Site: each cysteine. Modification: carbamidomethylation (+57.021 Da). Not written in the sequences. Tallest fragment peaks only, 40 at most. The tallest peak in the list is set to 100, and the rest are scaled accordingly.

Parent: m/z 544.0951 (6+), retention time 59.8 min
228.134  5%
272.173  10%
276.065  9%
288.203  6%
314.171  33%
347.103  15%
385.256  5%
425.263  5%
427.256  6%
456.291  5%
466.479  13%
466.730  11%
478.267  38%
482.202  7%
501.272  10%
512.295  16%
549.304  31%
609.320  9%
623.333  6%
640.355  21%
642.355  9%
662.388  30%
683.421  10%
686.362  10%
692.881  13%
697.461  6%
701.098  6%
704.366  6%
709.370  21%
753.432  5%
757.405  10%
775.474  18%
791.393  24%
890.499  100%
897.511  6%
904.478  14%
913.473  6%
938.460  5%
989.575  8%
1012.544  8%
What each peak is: 288.203 -> y2+ +IR, 425.263 -> y3+ +H, 512.295 -> y4+ +S, 640.355 -> y5+ +Q, 753.432 -> y6+ +I, 276.065 -> b2+ +CD, 347.103 -> b3+ +A, 623.333 -> y5-NH3+
Leading candidate: CDAISVLEKEHDYRDEHFDFIQSHIR, probable
Mods: only the fixed ones
Theoretical neutral mass: 3258.5153 Da
Mass error: +3.6 ppm
Intensity explained: 15%
Stretches of unproven order: C1-D2, I4-F20, I25-R26
Likely co-fragmented peptide: VVDLLAPYAK, 2+, precursor 544.82. Ions: 314.171 -> b3+, 427.256 -> b4+, 478.267 -> y4+, 549.304 -> y5+, 662.388 -> y6+, 775.474 -> y7+, 890.499 -> y8+, 989.575 -> y9+

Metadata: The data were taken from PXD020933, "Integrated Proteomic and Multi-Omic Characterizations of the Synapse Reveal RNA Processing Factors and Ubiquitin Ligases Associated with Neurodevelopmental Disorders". The study covers Homo sapiens and Mus musculus. The sample: strain: hiPSC-derived induced neurons; material: induced neurons; time: 3 weeks; extract: postsynaptic density fraction. The peptides result from digestion with trypsin. For these measurements the instrument was Q Exactive and fragmentation was done by HCD.